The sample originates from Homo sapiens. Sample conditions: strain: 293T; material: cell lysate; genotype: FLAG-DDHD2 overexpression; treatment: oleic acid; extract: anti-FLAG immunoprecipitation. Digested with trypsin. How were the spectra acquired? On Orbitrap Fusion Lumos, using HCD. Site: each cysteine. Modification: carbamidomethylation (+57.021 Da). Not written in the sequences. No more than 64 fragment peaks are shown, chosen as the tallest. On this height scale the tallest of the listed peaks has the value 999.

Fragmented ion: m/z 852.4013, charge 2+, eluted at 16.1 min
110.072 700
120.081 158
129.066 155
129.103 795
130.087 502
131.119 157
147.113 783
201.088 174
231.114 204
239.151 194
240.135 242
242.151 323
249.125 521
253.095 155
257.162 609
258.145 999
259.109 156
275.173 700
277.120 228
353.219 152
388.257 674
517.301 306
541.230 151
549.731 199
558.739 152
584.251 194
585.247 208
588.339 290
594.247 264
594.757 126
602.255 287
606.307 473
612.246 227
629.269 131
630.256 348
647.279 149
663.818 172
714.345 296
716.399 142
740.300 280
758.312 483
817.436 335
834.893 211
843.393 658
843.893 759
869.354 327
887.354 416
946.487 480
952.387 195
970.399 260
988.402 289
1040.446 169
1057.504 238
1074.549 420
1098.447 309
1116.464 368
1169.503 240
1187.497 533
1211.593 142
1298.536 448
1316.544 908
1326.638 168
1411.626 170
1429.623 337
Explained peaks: immonium H at 110.072, immonium F at 120.081, y1-H2O at 129.103, y1-NH3 at 130.087, y1 at 147.113, internal AE at 201.088, internal LQ at 242.151, a2 at 249.125, internal DH at 253.095, y2-H2O at 257.162, y2-NH3 at 258.145, b2-H2O at 259.109, y2 at 275.173, b2 at 277.120, y3 at 388.257, y4 at 517.301, b9-H2O²⁺ at 549.731, b9²⁺ at 558.739, b10-H2O²⁺ at 585.247, y5 at 588.339, b10²⁺ at 594.247, a5 at 602.255, y10²⁺ at 606.307, b5-H2O at 612.246, b5 at 630.256, y11²⁺ at 663.818, y12²⁺ at 714.345, y6 at 716.399, b6-H2O at 740.300, b6 at 758.312, y7 at 817.436, p-H2O²⁺ at 843.393, p-NH3²⁺ at 843.893, b7-H2O at 869.354, b7 at 887.354, y8 at 946.487, b8-H2O at 970.399, b8 at 988.402, y9-NH3 at 1057.504, y9 at 1074.549, b9-H2O at 1098.447, b9 at 1116.464, b10-H2O at 1169.503, b10 at 1187.497, y10 at 1211.593, b11-H2O at 1298.536, b11 at 1316.544, y11 at 1326.638, b12-H2O at 1411.626, b12 at 1429.623
Proposed sequence: EFTDHQETQAELQK
Probability correct: 0.99
Mods: none | Chemical formula: C72H110N20O28 | Mass error: +4.8 ppm | Matched intensity: 89% | Bond coverage: 12 of 13 | Protein: Protein diaphanous homolog 3 (DIAPH3, Q9NSV4) | Position in protein: 519-532 | Protein's organism: Homo sapiens | Precursor neutral mass: 1702.788 Da | Residues the ladder does not order: E1-F2